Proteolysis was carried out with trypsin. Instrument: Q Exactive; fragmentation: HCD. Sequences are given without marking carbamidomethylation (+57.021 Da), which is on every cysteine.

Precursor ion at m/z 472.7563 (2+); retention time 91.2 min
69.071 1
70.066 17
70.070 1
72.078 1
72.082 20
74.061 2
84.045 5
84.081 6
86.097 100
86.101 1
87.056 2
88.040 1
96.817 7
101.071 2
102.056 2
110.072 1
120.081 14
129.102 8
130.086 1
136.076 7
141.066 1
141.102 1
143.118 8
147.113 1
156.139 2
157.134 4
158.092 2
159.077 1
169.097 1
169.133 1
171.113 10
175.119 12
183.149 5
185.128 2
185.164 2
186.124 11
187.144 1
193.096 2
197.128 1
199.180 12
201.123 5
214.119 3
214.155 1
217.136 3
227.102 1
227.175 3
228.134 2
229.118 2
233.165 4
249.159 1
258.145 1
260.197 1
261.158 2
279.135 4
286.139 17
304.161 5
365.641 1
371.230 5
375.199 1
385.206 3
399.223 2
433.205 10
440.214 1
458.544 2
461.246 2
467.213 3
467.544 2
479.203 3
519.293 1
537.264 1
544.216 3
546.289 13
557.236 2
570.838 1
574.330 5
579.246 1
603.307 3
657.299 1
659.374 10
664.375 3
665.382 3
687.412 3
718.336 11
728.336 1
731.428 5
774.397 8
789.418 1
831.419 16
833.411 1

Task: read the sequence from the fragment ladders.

Precursor: m/z 472.7563; charge: 2+; neutral mass: 943.498 Da.

y series from the C-terminal end, starting value H2O + H+ (19.018):
y1 175.119: +156.101 = R
y2 304.161: +129.042 = E
y3 433.205: +129.044 = E
y4 546.289: +113.084 = L/I
y5 659.374: +113.085 = L/I
y6 774.397: +115.023 = D
y7 831.419: +57.022 = G
Gap between the last y ion and the whole peptide (MH+): 113.09 = L/I

The b ions, taken from the N-terminus, build up from a proton (1.007):
b2 171.113: +170.106 = maybe A + V, or G + L/I; order not shown
b3 286.139: +115.026 = D
b4 399.223: +113.084 = L/I

Peptide match LGDLIEER; calc. mass 943.497 Da. The mass differences alone cannot distinguish L from I.

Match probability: 0.99
What each peak is: 84.045 = E-H2O immonium, 86.097 = L/I immonium, 88.040 = D immonium, 102.056 = E immonium, 143.118 = a2, 158.092 = y1-NH3, 171.113 = b2, 175.119 = y1, 199.180 = int LI-CO, 201.123 = int DL-CO, 227.175 = int LI, 229.118 = int DL, 258.145 = a3, 286.139 = b3, 304.161 = y2, 371.230 = a4, 399.223 = b4, 433.205 = y3, 546.289 = y4, 659.374 = y5, 774.397 = y6, 831.419 = y7